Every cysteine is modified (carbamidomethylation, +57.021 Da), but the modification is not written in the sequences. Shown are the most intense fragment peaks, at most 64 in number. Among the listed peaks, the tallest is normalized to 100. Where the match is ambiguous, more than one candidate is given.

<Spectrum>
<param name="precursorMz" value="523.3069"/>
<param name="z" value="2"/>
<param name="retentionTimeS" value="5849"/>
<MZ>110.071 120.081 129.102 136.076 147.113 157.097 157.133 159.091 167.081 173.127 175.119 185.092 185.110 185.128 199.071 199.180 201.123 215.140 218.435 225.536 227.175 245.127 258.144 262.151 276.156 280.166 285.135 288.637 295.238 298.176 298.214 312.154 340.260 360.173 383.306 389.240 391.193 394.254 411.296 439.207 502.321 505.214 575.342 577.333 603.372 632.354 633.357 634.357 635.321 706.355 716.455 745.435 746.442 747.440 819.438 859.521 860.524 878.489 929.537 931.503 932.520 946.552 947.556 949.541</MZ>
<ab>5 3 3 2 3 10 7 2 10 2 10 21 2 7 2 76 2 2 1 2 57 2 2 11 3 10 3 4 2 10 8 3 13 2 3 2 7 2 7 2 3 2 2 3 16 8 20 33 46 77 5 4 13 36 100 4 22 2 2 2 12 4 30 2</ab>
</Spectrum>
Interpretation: LLLAIMESR 0.50 or LLLALMESR 0.50
Measured neutral mass: 1044.599 Da
Fragment matches (top candidate):
819.438,y7
706.355,y6
199.180,a2
227.175,b2
635.321,y5
340.260,b3
932.520,y8
262.151,y2
175.119,y1
298.214,internal LLA
411.296,b4
391.193,y3
185.128,internal LA
157.133,internal LA-CO
245.127,y2-NH3

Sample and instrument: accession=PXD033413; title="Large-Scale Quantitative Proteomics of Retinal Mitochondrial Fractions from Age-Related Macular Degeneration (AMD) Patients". Organism(s): Homo sapiens. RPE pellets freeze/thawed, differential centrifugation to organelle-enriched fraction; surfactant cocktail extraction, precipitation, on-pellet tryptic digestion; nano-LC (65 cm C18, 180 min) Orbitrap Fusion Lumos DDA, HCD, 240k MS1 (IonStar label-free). Conditions of this sample: material: retinal pigment epithelium, organelle-enriched fraction; clinical group: early AMD (Minnesota Grading System stage 2). Digestion enzyme: trypsin. Instrument used: Orbitrap Fusion Lumos.